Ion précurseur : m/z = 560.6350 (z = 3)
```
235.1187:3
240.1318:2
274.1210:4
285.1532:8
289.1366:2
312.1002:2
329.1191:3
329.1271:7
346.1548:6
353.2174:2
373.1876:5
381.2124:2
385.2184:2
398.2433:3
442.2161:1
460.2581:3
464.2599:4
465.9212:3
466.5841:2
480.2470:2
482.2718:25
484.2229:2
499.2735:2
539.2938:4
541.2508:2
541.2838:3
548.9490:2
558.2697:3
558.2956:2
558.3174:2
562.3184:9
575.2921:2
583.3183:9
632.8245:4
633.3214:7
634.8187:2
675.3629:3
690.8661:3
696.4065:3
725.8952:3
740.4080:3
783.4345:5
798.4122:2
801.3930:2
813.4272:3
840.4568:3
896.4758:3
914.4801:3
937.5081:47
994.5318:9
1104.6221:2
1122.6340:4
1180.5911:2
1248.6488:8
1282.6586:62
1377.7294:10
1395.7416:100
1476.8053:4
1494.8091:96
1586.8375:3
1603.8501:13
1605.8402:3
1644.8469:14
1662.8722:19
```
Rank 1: GQVLC(+57.02)K(+57.02)PGSITPHTK - 75%
Observed mass: 1678.883 Da
Annotated peaks: 1395.7416 [y(12)] | 1494.8091 [y(13)] | 1282.6586 [y(11)] | 937.5081 [y(9)] | 482.2718 [y(4)] | 1377.7294 [y(12)-H2O] | 583.3183 [y(5)] | 285.1532 [b(3)] | 633.3214 [y(11)-NH3²⁺] | 346.1548 [internal C(+57.02)K(+57.02)] | 783.4345 [y(7)] | 373.1876 [internal VLC(+57.02)] | 274.1210 [internal LC(+57.02)] | 464.2599 [y(4)-H2O] | 1122.6340 [y(10)] | 1476.8053 [y(13)-H2O] | 632.8245 [y(11)-H2O²⁺] | 1605.8402 [y(14)-NH3] | 840.4568 [y(8)] | 235.1187 [internal PH] | 398.2433 [b(4)] | 696.4065 [y(6)] | 465.9212 [y(12)³⁺] | 558.2697 [b(5)] | 460.2581 [y(9)-H2O²⁺] | 385.2184 [y(3)] | 1104.6221 [y(10)-H2O] | 381.2124 [b(4)-NH3]

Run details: The sample was prepared from Caulobacter vibrioides NA1000. The sample: strain: NA1000; medium: PYE. The protein sample was treated with trypsin for digestion. Measured on timsTOF Pro.